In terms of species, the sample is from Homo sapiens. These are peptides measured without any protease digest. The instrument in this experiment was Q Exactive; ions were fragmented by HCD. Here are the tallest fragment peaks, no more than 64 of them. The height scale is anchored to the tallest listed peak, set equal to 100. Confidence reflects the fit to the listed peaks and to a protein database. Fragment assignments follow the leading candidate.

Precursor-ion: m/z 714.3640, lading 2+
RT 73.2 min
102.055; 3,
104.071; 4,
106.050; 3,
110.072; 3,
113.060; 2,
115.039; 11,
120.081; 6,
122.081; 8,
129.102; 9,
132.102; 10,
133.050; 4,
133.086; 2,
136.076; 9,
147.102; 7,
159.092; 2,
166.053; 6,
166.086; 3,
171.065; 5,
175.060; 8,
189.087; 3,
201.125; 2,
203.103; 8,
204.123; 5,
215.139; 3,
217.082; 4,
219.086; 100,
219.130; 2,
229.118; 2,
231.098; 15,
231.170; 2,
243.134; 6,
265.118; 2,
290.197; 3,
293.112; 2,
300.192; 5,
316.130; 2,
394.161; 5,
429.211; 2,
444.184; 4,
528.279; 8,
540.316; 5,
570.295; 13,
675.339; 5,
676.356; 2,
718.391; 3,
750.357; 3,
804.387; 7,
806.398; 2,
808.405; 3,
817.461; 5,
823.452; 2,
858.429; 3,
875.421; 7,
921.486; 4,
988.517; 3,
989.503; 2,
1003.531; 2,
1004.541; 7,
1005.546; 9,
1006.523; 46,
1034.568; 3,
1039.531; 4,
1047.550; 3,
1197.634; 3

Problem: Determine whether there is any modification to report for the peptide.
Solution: Yes, this peptide has oxidation on M12.

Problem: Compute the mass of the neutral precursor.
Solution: It comes to 1426.713 Da, via (m/z − 1.00728) × 2.

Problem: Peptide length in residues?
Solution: 12 residues.

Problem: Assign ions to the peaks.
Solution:
166.053  y1
570.295  y5
808.405  y7
921.486  y8
1034.568  y9
1197.634  y10
231.098  b2
394.161  b3
858.429  b7
215.139  y2-CH4SO
203.103  a2
102.055  Imm-E
110.072  Imm-H
136.076  Imm-Y

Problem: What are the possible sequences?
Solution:
  TEYLLTHPPPIM(+15.99) (confidence 0.99)

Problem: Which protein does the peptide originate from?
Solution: E3 ubiquitin-protein ligase HUWE1 (HUWE1, Q7Z6Z7), residues 1349 to 1360.

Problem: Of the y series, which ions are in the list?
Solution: y1, y5, y7, y8, y9 and y10.

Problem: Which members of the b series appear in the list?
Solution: b2, b3 and b7.

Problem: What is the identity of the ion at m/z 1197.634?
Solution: The signal at m/z 1197.634 corresponds to y10, namely the last 10 residues (YLLTHPPPIM), charge 1+.